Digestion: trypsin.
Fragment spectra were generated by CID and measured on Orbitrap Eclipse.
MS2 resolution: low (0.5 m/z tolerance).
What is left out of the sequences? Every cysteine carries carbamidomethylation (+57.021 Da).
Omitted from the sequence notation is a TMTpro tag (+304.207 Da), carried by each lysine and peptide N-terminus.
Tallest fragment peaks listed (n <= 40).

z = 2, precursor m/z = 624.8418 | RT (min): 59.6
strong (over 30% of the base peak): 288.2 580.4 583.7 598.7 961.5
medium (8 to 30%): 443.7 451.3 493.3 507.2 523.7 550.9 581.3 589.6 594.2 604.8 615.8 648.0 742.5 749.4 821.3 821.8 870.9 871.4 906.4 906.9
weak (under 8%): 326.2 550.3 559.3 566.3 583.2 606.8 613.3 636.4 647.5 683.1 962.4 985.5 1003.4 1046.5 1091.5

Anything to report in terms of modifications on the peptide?
No, there is none to report.

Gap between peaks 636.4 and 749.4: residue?
A residue mass of 113.1, that of leucine or isoleucine (L/I), matches the observed gap of 113.0.

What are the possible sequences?
1) SDELPDLR (prob. 98%)

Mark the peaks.
y2	288.2
b2	507.2
y5	613.3
precursor-H2O(2+)	615.8
b3	636.4
y6	742.5
b4	749.4
b6	961.5
b6 13C	962.4
a7	1046.5

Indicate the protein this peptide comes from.
DUF1707 domain-containing protein (KY5_3027c, A0A291Q982), residues 2 to 9.

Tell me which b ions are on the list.
b2, b3, b4 and b6.

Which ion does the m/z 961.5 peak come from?
The ion b6 gives the peak at m/z 961.5; it corresponds to the first 6 residues (SDELPD), charge 1+.

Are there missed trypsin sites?
Missed sites: 0.